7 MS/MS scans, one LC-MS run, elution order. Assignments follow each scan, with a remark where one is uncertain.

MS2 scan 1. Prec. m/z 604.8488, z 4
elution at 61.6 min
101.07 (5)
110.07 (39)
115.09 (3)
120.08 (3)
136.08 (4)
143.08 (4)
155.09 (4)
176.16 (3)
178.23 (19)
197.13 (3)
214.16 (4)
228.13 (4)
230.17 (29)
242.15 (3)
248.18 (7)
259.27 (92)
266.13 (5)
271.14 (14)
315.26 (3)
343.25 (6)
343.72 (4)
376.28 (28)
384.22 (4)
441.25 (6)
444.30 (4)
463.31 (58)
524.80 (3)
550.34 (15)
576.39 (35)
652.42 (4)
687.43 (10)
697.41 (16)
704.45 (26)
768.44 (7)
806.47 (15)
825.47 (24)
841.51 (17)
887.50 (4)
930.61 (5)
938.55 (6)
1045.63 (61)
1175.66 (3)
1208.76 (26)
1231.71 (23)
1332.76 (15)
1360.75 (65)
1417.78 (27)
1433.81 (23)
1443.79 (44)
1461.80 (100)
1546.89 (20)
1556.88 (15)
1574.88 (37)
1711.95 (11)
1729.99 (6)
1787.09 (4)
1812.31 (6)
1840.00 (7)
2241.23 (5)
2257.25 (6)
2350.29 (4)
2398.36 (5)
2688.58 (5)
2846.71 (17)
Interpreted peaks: y1 +K[TMT6plex] (376.28) | y2 +S (463.31) | y3 +I (576.39) | y4 +Q (704.45) | y5 +H (841.51) | b1 +[TMT6plex]-L (343.25) | b2 +T (444.30) | b4 +EK[TMT6plex] (930.61) | b5 +D (1045.63) | b6 +W (1231.71) | b7 +E (1360.75) | b8 +T (1461.80) | b9 +I (1574.88) | b10 +H (1711.95) | b11 +Q (1840.00) | y4-NH3 (687.43) | y4-H2O^2 (343.72) | b8-H2O (1443.79) | b9-H2O (1556.88) | a1 (315.26) | a7 (1332.76) | a8 (1433.81) | a9 (1546.89) | internal-QI-CO (214.16) | internal-QI (242.15) | internal-HQ (266.13) | immonium Q (101.07) | immonium H (110.07) | cleaved tag (230.17)
Sequence: [TMT6plex]-LTEK[TMT6plex]DWETIHQISK[TMT6plex] with an M+1 precursor
Probability: 0.99
Intensity explained: 65%
Observed mass: 2415.366 Da (M+1 peak)

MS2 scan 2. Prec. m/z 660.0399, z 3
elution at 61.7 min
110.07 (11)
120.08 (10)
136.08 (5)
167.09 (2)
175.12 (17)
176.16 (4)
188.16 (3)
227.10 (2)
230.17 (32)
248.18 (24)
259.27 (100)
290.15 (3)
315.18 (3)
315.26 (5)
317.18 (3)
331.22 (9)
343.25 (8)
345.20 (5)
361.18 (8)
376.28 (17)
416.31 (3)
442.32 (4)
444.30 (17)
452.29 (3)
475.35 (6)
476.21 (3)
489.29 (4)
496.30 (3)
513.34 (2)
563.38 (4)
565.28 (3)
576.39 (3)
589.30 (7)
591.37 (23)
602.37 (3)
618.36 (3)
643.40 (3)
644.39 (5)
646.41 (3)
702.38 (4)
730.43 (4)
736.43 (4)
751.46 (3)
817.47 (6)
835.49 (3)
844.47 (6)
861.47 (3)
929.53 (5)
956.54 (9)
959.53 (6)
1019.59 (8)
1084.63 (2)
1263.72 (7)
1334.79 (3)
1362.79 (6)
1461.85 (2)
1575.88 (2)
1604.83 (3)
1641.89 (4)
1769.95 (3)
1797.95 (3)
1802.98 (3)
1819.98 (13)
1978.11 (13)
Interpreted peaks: y1 +R (175.12) | y2 +N[Deamidated] (290.15) | y8 (959.53) | y12^2 (817.47) | b1 +[TMT6plex]-D (345.20) | b3 +YG (565.28) | b5 +PK[TMT6plex] (1019.59) | b7 +PF (1263.72) | b8 +V (1362.79) | b9 +V (1461.85) | b10 +N (1575.88) | a8 (1334.79) | p (1978.11) | immonium F (120.08) | immonium Y (136.08) | cleaved tag (230.17)
Sequence: [TMT6plex]-DYGPK[TMT6plex]PFVVNIN[Deamidated]R
Probability: 0.98
Intensity explained: 26%
Observed mass: 1977.098 Da

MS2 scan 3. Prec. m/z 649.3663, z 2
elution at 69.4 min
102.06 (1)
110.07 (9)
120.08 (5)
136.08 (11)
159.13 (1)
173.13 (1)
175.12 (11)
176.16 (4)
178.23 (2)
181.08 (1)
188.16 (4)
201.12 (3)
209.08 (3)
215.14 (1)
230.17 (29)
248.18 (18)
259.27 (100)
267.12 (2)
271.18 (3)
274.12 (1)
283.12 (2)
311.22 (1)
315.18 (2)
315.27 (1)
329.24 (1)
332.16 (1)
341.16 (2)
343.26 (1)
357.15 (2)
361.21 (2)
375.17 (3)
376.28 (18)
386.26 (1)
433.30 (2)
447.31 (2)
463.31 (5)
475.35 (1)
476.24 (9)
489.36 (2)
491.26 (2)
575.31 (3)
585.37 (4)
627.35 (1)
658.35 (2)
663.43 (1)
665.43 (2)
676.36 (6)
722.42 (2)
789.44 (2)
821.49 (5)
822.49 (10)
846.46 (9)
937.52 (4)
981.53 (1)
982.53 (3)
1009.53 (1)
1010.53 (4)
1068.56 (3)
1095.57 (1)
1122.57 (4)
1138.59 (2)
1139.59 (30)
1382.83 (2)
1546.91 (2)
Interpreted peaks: y1 +R (175.12) | y6 (722.42) | y7 +V (821.49) | b1 +[TMT6plex]-M (361.21) | b2 +D (476.24) | b3 +V (575.31) | b4 +T (676.36) | b5 +L (789.44) | b6 +G (846.46) | b7 +Y (1009.53) | y2-NH3 (271.18) | y4-NH3 (491.26) | b4-H2O (658.35) | a7 (981.53) | immonium Y (136.08) | cleaved tag (230.17) | y7 13C (822.49) | a7 13C (982.53) | b7 13C (1010.53)
Sequence: [TMT6plex]-MDVTLGYLR with an M+1 precursor
Probability: 0.99
Intensity explained: 31%
Observed mass: 1296.718 Da (M+1 peak)

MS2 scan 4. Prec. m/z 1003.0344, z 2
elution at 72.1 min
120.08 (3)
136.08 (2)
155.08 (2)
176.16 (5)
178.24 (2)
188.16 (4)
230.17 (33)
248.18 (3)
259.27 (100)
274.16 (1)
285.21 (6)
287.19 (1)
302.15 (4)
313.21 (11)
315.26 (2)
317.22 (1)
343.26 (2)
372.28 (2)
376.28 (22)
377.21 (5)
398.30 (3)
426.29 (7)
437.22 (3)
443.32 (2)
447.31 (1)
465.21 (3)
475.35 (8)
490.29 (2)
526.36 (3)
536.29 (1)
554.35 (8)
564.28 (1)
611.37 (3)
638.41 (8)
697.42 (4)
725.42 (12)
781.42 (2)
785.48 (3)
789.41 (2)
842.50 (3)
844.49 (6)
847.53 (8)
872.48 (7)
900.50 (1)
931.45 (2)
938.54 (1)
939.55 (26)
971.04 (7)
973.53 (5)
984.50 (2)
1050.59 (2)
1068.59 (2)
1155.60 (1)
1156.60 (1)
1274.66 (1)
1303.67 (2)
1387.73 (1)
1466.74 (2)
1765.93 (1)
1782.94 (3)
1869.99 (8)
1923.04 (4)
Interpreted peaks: y1 +K[TMT6plex] (376.28) | y2 +V (475.35) | y3 +Y (638.41) | y4 +F (785.48) | y5 +G (842.50) | y6 +P (939.55) | y7 +E (1068.59) | b1 +[TMT6plex]-M[Oxidation] (377.21) | b2 +L (490.29) | b5 +QGN (789.41) | y7-H2O (1050.59) | b2-CH4SO (426.29) | b3-CH4SO (554.35) | b4-CH4SO (611.37) | b5-CH4SO (725.42) | b6-CH4SO (872.48) | b9-CH4SO (1155.60) | internal-PGF (302.15) | internal-PGFY (465.21) | internal-PGFYV (564.28) | immonium F (120.08) | immonium Y (136.08) | cleaved tag (230.17) | b9-CH4SO 13C (1156.60)
Sequence: [TMT6plex]-M[Oxidation]LQGNFEPGFYVK[TMT6plex] with an M+1 precursor
Probability: 0.85
Lower-ranked matches: anything else (0.15)
Intensity explained: 44%
Observed mass: 2004.054 Da (M+1 peak)

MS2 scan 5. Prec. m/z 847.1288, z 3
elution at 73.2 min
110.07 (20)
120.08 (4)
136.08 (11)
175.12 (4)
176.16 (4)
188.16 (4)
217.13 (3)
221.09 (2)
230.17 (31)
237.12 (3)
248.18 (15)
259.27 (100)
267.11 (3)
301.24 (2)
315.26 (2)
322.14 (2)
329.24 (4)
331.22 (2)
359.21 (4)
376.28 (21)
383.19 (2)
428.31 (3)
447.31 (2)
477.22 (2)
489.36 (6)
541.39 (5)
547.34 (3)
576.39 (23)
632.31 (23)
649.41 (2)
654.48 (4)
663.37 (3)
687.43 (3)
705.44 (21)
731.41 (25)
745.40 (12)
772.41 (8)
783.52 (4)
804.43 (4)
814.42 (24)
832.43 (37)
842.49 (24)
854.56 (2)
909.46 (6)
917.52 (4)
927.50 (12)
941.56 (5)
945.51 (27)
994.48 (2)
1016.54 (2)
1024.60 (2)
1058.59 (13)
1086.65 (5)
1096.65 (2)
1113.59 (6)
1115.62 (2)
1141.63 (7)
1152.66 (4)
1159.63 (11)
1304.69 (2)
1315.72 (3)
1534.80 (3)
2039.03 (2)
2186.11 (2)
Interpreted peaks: y1 +K[TMT6plex] (376.28) | y2 +L (489.36) | y3 +S (576.39) | y4 +E (705.44) | y5 +H (842.49) | y6 +V (941.56) | b1 +[TMT6plex]-E (359.21) | b4 +GTD (632.31) | b5 +L (745.40) | b6 +S (832.43) | b7 +I (945.51) | b8 +I (1058.59) | y4-H2O (687.43) | y7-CH4SO (1024.60) | y9-CH4SO (1152.66) | y10-CH4SO (1315.72) | b6-H2O (814.42) | b7-H2O (927.50) | b9-H2O (1141.63) | b10-H2O (1304.69) | a1 (331.22) | a6 (804.43) | a7 (917.52) | internal-YG (221.09) | internal-HE (267.11) | internal-TYG (322.14) | immonium H (110.07) | immonium Y (136.08) | cleaved tag (230.17)
Sequence: [TMT6plex]-EGTDLSIITYGAM[Oxidation]VHESLK[TMT6plex] with an M+1 precursor
Probability: 0.99
Intensity explained: 58%
Observed mass: 2538.365 Da (M+1 peak)

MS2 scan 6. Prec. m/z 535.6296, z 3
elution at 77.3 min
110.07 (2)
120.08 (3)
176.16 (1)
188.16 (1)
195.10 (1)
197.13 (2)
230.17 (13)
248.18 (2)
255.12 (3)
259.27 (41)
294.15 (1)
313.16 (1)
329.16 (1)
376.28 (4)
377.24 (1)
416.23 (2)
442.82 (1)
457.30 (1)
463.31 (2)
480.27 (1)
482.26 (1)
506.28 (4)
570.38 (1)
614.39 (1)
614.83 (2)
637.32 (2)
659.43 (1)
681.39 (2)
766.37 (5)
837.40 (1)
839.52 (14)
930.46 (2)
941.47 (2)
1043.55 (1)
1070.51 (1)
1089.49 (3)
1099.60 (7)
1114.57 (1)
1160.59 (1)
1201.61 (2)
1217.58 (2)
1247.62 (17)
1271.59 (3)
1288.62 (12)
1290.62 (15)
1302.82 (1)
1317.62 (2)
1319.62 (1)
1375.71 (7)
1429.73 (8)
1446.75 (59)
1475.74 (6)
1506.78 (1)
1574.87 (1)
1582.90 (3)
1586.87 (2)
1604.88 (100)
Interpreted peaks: no ion series assigned
Sequence: unassigned
Observed mass: 1603.867 Da

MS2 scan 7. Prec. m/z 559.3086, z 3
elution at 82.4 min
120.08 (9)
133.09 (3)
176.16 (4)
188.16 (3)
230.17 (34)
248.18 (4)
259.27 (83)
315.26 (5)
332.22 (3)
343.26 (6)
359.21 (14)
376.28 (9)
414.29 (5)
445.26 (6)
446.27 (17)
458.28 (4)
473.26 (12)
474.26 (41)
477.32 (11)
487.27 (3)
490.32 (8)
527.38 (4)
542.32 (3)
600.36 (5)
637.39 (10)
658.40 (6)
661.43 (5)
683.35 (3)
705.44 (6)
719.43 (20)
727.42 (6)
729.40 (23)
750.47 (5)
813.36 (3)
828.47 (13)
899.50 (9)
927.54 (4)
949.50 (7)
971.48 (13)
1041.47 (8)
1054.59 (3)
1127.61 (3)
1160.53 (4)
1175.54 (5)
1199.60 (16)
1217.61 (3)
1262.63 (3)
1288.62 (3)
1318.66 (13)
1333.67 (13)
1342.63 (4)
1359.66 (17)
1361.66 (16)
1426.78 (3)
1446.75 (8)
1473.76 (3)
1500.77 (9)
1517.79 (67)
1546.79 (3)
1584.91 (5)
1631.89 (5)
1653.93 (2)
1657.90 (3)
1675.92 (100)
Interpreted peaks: y1 +K[TMT6plex] (376.28) | y2 +T (477.32) | y4 +ID (705.44) | y8 (1262.63) | y9 +A (1333.67) | b1 +[TMT6plex]-I (343.26) | b2 +A (414.29) | b3 +L (527.38) | b6 +FC[Carbamidomethyl]D[Cation:Na] (971.48) | b8 +ID (1199.60) | a1 (315.26) | p (1675.92) | immonium F (120.08) | cleaved tag (230.17)
Sequence: [TMT6plex]-IALFC[Carbamidomethyl]DIDTK[TMT6plex] and a sodium ion in place of a proton (+21.982 Da), position not fixed by the fragments
Probability: 0.40
Lower-ranked matches: anything else (0.60)
Observed mass: 1674.904 Da

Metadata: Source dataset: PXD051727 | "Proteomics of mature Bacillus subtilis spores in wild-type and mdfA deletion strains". The sample under study is from Bacillus subtilis PY79. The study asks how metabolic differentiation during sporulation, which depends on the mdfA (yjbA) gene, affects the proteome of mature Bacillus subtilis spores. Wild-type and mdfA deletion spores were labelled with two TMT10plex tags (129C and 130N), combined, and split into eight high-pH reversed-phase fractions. Sample details: strain: PY79; material: mature spores; extract: high pH reversed-phase peptide fraction; fraction: 5. Cleavage enzyme: trypsin. Mass spectrometer: Orbitrap Fusion.